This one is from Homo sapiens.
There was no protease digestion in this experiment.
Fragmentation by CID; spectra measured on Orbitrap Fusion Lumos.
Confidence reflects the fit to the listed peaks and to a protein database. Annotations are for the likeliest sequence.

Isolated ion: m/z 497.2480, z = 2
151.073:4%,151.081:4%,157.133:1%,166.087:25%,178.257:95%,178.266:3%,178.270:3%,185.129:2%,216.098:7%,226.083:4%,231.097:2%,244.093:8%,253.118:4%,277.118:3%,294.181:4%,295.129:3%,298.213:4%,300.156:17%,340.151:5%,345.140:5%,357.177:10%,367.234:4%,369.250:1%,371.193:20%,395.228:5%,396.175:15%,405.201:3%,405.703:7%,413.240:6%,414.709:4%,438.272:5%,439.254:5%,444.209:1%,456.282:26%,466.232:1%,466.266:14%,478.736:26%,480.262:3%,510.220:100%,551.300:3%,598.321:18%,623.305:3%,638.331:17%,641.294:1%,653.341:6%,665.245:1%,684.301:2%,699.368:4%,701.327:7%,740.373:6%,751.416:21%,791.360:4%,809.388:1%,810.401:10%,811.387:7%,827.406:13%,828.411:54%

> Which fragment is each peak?
a(2) (157.133), y(1) (166.087), b(2) (185.129), int. NT (216.098), int. TE (231.097), y(2)-H2O (277.118), y(2) (295.129), b(3) (300.156), int. NTE (345.140), b(4) (371.193), y(3) (396.175), b(5)-H2O (466.266), y(4) (510.220), b(6) (598.321), y(5) (623.305), b(7) (699.368), y(7)-H2O (791.360), b(8)-H2O (810.401), b(8)-NH3 (811.387), b(8) (828.411)

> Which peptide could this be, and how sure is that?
{"LADAINTEF": "secure, 99%"}
Further peaks fit a co-eluting peptide: HTIGPFSSF [z=2] - y(2) (253.118), y(3) (340.151), y(6) (641.294), b(6) (653.341), b(7) (740.373), b(8) (827.406)